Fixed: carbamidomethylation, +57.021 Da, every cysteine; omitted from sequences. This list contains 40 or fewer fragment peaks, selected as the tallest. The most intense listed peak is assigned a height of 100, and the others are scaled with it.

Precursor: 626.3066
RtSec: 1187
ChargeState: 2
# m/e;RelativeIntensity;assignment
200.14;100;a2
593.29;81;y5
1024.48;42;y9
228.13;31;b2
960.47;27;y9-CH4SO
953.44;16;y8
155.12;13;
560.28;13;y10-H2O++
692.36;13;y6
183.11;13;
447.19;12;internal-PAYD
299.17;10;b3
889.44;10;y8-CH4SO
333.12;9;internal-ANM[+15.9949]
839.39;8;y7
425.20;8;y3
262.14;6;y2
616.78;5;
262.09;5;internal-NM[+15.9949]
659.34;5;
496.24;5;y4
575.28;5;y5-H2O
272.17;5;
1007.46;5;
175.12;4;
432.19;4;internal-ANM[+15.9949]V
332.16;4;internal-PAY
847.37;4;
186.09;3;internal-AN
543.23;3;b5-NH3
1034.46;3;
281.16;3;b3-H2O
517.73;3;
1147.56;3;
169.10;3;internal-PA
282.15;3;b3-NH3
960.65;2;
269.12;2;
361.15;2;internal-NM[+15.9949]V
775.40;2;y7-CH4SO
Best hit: NIANM[+15.9949]VPAYDK
Posterior probability: 0.99
PTMs: oxidation on M5
Elemental formula: C54H86N14O18S
Calculated mass: 1250.5965 Da
Mass error: +1.7 ppm
Bonds covered: 8 of 10
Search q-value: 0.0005
Order not shown by the fragments: N1-I2, D10-K11

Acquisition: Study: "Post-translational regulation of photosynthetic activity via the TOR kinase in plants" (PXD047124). The sample derives from Nicotiana benthamiana. Experimental condition: material: leaf; treatment: biotin labelling; time: 2 h; extract: streptavidin enrichment of biotinylated proteins. Enzyme used for proteolysis: trypsin. Instrument used: Q Exactive. Fragmentation used: HCD.